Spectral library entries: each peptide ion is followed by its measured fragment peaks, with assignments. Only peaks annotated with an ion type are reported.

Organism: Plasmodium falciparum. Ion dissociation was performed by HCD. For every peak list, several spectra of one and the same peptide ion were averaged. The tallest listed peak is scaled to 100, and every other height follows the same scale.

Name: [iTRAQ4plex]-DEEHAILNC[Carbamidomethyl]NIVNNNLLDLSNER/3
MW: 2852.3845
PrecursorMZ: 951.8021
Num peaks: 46
110.069 39 Imm-H
133.040 11 Imm-C(cam)
145.105 21 whole tag
175.115 43 y1+
183.109 10 int. LS-H2O
184.068 16 int. SN-H2O
200.135 18 int. LN-CO
201.119 9 int. LS
202.078 10 int. SN
216.093 9 int. NE-CO
228.130 26 int. LN
229.088 29 int. NN
244.088 10 int. NE
260.131 10 b1+
275.076 32 int. NC[Carbamidomethyl]
328.138 66 b4++
343.132 12 int. NNN
363.656 97 b5++
388.158 12 int. LNC[Carbamidomethyl]
389.117 14 int. NC[Carbamidomethyl]N
389.173 14 b2+
418.197 9 y3+
420.197 49 b6++
467.181 8 int. EEHA
476.739 27 b7++
502.199 14 int. LNC[Carbamidomethyl]N
505.229 23 y4+
518.214 50 b3+
533.760 31 b8++
613.775 18 b9++
618.312 91 y5+
627.277 23 a4+
655.272 66 b4+
670.796 29 b10++
698.312 15 a5+
726.309 100 b5+
733.338 36 y6+
839.392 54 b6+
846.422 32 y7+
959.507 12 y8+
1066.518 10 b8+
1073.552 11 y9+
1187.589 11 y10+
1284.614 8 y11-NH3+
1301.633 25 y11+
1400.702 17 y12+
Reliability: 0.99

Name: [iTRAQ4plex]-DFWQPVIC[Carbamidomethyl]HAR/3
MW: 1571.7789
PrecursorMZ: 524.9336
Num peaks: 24
145.108 36 whole tag
158.092 13 y1-NH3+
159.092 35 Imm-W
169.133 27 int. PV-CO
175.119 71 y1+
197.128 14 int. PV
209.103 11 int. HA
246.156 13 y2+
260.136 46 b1+
298.097 20 int. C[Carbamidomethyl]H
369.134 8 int. C[Carbamidomethyl]HA
379.210 11 a2+
383.215 20 y3+
407.205 35 b2+
411.181 7 int. IC[Carbamidomethyl]H
543.246 65 y4+
565.287 32 a3+
593.285 32 b3+
639.304 8 y5-NH3+
656.330 100 y5+
704.317 6 b4-NH3+
721.343 47 b4+
755.399 20 y6+
852.451 49 y7+
Reliability: 0.99

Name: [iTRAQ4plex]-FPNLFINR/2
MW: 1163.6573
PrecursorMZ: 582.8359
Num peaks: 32
145.109 70 whole tag
158.093 4 y1-NH3+
175.119 20 y1+
184.109 2 int. PN-CO
200.140 3 int. NL-CO
212.104 19 int. PN
228.135 6 int. NL
233.165 3 int. LF-CO
261.160 3 int. LF
264.184 14 a1+
272.136 8 y2-NH3+
289.163 5 y2+
292.179 17 b1+
325.188 18 int. PNL
375.204 4 int. NLF
385.220 3 y3-NH3+
402.247 8 y3+
437.252 2 y7++
472.257 12 int. PNLF
503.275 4 b3+
532.291 2 y4-NH3+
549.316 9 y4+
574.330 2 precursor-NH3++
585.342 3 int. PNLFI
588.365 3 a4+
616.360 6 b4+
662.401 8 y5+
759.418 4 y6-NH3+
763.432 3 b5+
776.444 9 y6+
856.471 7 y7-NH3+
873.497 100 y7+
Reliability: 0.99

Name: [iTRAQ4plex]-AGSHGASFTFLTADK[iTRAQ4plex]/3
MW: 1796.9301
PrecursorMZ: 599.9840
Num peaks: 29
110.071 19 Imm-H
145.108 16 whole tag
197.128 3 int. LT-H2O
215.139 3 int. LT
216.146 3 b1+
249.134 26 b4++
277.644 54 b5++
291.215 100 y1+
313.163 38 b6++
342.191 4 b3-H2O+
347.673 51 b7-H2O++
356.679 36 b7++
360.200 6 b3+
406.242 22 y2+
421.208 10 b8-H2O++
430.214 5 b8++
471.732 44 b9-H2O++
477.280 23 y3+
479.249 5 b4-H2O+
480.738 5 b9++
554.280 10 b5+
578.328 34 y4+
597.324 4 a6+
625.318 10 b6+
691.413 10 y5+
694.340 7 b7-H2O+
712.351 3 b7+
838.480 4 y6+
942.456 6 b9-H2O+
Reliability: 0.99